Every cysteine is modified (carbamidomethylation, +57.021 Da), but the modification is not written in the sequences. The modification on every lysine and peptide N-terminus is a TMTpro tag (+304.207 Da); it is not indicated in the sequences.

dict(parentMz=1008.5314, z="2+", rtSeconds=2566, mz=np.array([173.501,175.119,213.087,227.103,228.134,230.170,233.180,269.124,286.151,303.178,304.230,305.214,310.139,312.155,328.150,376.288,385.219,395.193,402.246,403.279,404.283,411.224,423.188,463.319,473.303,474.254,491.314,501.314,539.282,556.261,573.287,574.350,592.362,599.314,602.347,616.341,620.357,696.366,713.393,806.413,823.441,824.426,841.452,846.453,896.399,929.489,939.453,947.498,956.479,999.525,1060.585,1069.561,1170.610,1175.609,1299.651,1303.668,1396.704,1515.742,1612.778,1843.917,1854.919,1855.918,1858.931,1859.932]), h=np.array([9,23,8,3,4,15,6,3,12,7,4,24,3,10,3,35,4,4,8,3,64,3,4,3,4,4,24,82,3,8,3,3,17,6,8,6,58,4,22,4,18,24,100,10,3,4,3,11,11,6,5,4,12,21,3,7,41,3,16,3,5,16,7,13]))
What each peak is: 841.45 -> y7, 501.31 -> y4, 404.28 -> b1, 620.36 -> b3, 1396.70 -> y12, 376.29 -> a1, 491.31 -> b2, 305.21 -> cleaved tag, 824.43 -> y7-NH3, 175.12 -> y1, 713.39 -> y6, 1175.61 -> b8, 823.44 -> y7-H2O, 592.36 -> a3, 1612.78 -> y14, 1170.61 -> y10, 286.15 -> y2-NH3, 947.50 -> b6, 956.48 -> y8, 846.45 -> b5, 312.16 -> internal PDV, 402.25 -> y3, 213.09 -> internal PD, 602.35 -> b3-H2O, 556.26 -> internal PETID, 303.18 -> y2, 1303.67 -> b9, 999.53 -> p-H2O(2+), 616.34 -> y5, 599.31 -> y5-NH3, 1060.59 -> b7, 696.37 -> y6-NH3, 929.49 -> b6-H2O, 1069.56 -> y9, 385.22 -> y3-NH3, 473.30 -> b2-H2O, 228.13 -> internal VQ, 328.15 -> internal PET, 310.14 -> internal PET-H2O, 411.22 -> internal PDVV, 939.45 -> y8-NH3, 1515.74 -> b11, 227.10 -> internal EP, 463.32 -> a2, 539.28 -> internal PDVVQ, 1299.65 -> y11
Candidate: VSEPETIDQPDVVQR
Match confidence: very strong, 99%
Mods: only the fixed ones
Elemental formula: C80[13C]7H143N21[15N]2O31
Calculated mass: 2015.0496 Da
Precursor mass error: -0.7 ppm
Cleavages seen: 14 of 14

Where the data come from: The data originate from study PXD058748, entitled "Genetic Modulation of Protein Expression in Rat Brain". The biological material was derived from Rattus norvegicus. The sample: material: whole brain. Cleaved with trypsin. Instrument used: Orbitrap Fusion. Fragmentation used: HCD.